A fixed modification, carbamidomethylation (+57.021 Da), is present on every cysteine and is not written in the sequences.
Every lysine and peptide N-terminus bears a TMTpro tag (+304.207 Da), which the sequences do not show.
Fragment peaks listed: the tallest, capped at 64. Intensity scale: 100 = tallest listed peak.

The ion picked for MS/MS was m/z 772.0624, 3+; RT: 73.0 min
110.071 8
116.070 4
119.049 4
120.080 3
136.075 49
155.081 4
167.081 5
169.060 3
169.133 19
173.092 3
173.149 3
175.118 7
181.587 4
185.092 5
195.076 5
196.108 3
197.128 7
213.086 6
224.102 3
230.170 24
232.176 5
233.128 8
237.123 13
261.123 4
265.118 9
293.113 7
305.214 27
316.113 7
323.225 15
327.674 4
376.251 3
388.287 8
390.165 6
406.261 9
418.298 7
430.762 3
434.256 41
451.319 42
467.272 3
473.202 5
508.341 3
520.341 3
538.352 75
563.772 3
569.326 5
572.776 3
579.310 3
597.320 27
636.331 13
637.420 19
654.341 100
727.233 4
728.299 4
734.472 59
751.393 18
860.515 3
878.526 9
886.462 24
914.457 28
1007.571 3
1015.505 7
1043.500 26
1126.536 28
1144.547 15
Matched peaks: imm(Y) at 136.075, GP internal at 155.081, SP-H2O internal at 167.081, PV-CO internal at 169.133, SP internal at 185.092, PV internal at 197.128, PY-CO internal at 233.128, TY-CO internal at 237.123, PY internal at 261.123, TY internal at 265.118, YE internal at 293.113, tag ion at 305.214, PYE internal at 390.165, a1 at 406.261, y6-H2O++ at 430.762, b1 at 434.256, y1 at 451.319, y2-H2O at 520.341, y2 at 538.352, a2 at 569.326, b2-H2O at 579.310, b2 at 597.320, b3-H2O at 636.331, y3 at 637.420, b3 at 654.341, y4 at 734.472, b4 at 751.393, y6-H2O at 860.515, y6 at 878.526, a5 at 886.462, b5 at 914.457, y7 at 1007.571, a6 at 1015.505, b6 at 1043.500, b7-H2O at 1126.536, b7 at 1144.547
Putative peptide: EYGPYETYEGSPVSK
Confidence: 0.99
PTMs: only the fixed ones
Monoisotopic mass: 2313.1662 Da
Error: -0.4 ppm
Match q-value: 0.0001
Observed mass: 2313.165 Da
Order not fixed by the main ion series: G10-S11

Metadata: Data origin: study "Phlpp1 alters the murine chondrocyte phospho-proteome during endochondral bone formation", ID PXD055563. Source organism: Mus musculus. Sample details: material: chondrocytes; extract: total protein (unenriched); fraction: 07. enzyme=trypsin. Analysis was carried out on Orbitrap Fusion Lumos.